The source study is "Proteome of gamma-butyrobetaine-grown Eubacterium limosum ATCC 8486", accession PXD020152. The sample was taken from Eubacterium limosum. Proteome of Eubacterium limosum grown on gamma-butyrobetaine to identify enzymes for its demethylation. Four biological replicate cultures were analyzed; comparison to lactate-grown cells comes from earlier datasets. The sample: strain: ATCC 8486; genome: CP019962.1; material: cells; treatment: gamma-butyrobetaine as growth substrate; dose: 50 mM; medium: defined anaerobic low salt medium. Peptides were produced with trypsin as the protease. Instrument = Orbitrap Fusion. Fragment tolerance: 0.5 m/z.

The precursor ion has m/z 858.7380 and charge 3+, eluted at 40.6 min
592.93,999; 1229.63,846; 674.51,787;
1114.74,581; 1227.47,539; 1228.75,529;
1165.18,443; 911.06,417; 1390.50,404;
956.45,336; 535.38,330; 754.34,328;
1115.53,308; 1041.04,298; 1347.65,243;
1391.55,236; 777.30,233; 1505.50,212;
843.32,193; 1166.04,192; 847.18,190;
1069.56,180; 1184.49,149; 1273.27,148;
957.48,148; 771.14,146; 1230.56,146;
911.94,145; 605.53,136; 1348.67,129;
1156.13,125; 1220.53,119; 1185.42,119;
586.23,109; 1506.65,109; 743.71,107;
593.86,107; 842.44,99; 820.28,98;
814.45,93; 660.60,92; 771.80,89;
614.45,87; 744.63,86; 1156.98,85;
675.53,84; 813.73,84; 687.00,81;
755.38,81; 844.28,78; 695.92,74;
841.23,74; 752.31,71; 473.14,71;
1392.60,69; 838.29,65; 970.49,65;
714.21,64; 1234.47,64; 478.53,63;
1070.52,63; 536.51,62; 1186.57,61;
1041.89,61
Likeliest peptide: LDDELKELLDYPC(+57.02)DTPYFTQV
Confidence: 0.99
Modifications: carbamidomethylation on C13
Chemical formula: C116H172N24O40S
Monoisotopic mass: 2573.1883 Da
Share of listed intensity explained: 67%
Bonds covered: 14 of 20
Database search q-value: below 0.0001
Measured neutral mass: 2573.192 Da
Residues the ladder does not order: L1-E4, P12-C13, D14-T15, P16-Y17
Peak annotations: b10++ at 592.93, b11++ at 674.51, b18++ at 1114.74, y10 at 1227.47, b20++ at 1228.75, b19++ at 1165.18, b15++ at 911.06, y11 at 1390.50, b8 at 956.45, b9++ at 535.38, y6 at 754.34, b17++ at 1041.04, b11 at 1347.65, y11 iso1 at 1391.55, y12 at 1505.50, b7 at 843.32, b9 at 1069.56, b10 at 1184.49, b8 iso1 at 957.48, b11 iso1 at 1348.67, b19-H2O++ at 1156.13, b20-NH3++ or b20-H2O++ at 1220.53, b10 iso1 at 1185.42, b5 at 586.23, y12 iso1 at 1506.65, y6 iso1 at 755.38, b7 iso1 at 844.28, b4 at 473.14, y7-NH3 at 838.29, y8 at 970.49, b6 at 714.21, b9 iso1 at 1070.52